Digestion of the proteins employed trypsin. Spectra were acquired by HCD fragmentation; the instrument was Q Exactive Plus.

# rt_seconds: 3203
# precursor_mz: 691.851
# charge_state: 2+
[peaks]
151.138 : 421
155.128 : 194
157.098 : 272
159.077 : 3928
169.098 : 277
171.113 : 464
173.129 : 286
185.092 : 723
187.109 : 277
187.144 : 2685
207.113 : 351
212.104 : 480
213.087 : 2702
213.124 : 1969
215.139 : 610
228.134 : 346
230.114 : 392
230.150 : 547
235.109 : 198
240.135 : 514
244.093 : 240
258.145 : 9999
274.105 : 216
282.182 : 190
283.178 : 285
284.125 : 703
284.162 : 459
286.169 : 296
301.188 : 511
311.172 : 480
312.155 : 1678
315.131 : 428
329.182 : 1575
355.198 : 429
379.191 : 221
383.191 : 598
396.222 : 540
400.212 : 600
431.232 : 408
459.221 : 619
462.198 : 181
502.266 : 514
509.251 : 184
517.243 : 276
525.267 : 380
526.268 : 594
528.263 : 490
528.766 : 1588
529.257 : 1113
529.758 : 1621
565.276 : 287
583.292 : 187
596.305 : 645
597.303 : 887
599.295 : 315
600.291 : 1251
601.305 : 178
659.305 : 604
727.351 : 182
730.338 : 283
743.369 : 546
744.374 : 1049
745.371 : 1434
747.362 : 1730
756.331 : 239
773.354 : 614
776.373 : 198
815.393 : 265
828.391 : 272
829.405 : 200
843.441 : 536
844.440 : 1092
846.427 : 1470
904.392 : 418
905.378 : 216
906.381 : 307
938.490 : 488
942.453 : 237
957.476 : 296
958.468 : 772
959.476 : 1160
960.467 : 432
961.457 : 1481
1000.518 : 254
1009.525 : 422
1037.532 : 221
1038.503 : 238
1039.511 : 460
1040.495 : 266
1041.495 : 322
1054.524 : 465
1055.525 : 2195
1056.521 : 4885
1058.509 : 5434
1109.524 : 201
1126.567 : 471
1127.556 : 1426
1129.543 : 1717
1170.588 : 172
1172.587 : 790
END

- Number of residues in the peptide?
  Number of residues: 13.

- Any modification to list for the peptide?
  Yes; a SILAC label on K13.

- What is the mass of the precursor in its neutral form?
  Applying (m/z − 1.00728) × 2 yields 1381.687 Da.

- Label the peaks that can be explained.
  y1 +K(+4) 151.138
y2 +M 282.182
y3 +N 396.222
y4 +E 525.267
y5 +A 596.305
y6 +F 743.369
y8 +DV 957.476
y9 +P 1054.524
b2 +TG 159.077
b3 +V 258.145
b4 +A 329.182
y3-NH3 379.191
b3-H2O 240.135
b4-H2O 311.172
a3 230.150
a4 301.188
GVA internal 228.134
APD internal 284.125
PDV internal 312.155
AEN internal 315.131
VAPD internal 383.191
PDVF internal 459.221
FAEN internal 462.198
PDVFAE internal 659.305

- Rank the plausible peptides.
  TGVAPDVFAENMK(+4) (confidence 99%)

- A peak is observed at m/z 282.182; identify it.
  Peak at m/z 282.182, assigned y2: the last 2 residues (MK), charge 1+.

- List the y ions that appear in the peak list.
  y1, y2, y3, y4, y5, y6, y8 and y9.

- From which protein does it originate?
  Hydroxymethylglutaryl-CoA synthase, cytoplasmic (HMGCS1, Q01581), residues 416 to 428.

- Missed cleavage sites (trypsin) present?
  No.